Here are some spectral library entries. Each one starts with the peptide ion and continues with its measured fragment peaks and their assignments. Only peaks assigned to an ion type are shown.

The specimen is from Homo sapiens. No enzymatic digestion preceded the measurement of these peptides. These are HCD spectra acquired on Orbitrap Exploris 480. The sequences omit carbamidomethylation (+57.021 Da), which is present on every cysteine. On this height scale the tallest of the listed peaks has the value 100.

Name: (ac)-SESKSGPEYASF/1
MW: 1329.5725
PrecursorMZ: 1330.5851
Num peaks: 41
130.050 15 b1
224.102 12 int(SGP-H2O)
235.107 13 y2-H2O
242.113 14 int(SGP)
253.118 30 y2
259.093 36 b2
284.124 47 int(GPE)
318.130 14 a3
322.141 14 int(YAS)
346.124 53 b3
360.185 12 int(SKSG)
371.156 67 int(SGPE)
390.168 79 int(PEY)
447.188 27 int(GPEY)
461.202 41 int(PEYA)
474.221 31 b4
487.220 25 y4
548.237 23 int(PEYAS)
561.250 90 b5
600.266 69 b6-H2O
618.272 68 b6
695.302 19 y6-H2O
713.315 100 y6
715.332 14 b7
770.334 49 y7
826.353 34 b8-H2O
844.368 47 b8
857.360 34 y8
979.436 58 a9
985.459 60 y9
989.422 19 b9-H2O
1007.431 43 b9
1050.472 35 a10
1054.486 14 y10-H2O
1060.460 43 b10-H2O
1072.499 71 y10
1078.467 62 b10
1147.489 29 b11-H2O
1165.511 44 b11
1201.532 17 y11
1312.571 62 parent-H2O
Confidence in the match: firm, 99%

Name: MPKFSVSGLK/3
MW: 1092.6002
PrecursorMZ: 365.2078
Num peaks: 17
120.081 19 immonium F
129.102 100 y1-H2O
130.087 23 y1-NH3
147.114 22 y1
159.114 4 y3++
260.198 8 y2
317.217 11 y3
373.225 3 int(PKF)
404.251 32 y4
424.749 4 y8-NH3++
433.262 8 y8++
481.788 17 y9++
503.319 7 y5
590.351 15 y6
719.412 6 y7-H2O
737.420 56 y7
865.512 20 y8
Confidence in the match: firm, 99%

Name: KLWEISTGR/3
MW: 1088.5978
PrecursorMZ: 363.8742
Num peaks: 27
112.087 3 immonium R-NH3
158.093 13 y1-NH3
159.093 7 immonium W
161.093 3 int(ST-CO)
173.131 3 int(IS-CO)
175.119 19 y1
189.087 5 int(ST)
201.124 3 int(IS)
201.609 4 y4-H2O++
214.192 3 a2
215.115 11 y2-NH3
224.176 3 b2-H2O
232.140 20 y2
242.187 4 b2
300.171 6 int(LW)
333.189 37 y3
402.210 6 y4-H2O
403.198 4 y4-NH3
420.220 100 y4
428.261 10 b3
515.297 2 y5-H2O
529.312 7 a4
533.302 8 y5
539.297 13 b4-H2O
540.288 7 b4-NH3
557.309 29 b4
670.397 5 b5
Confidence in the match: firm, 99%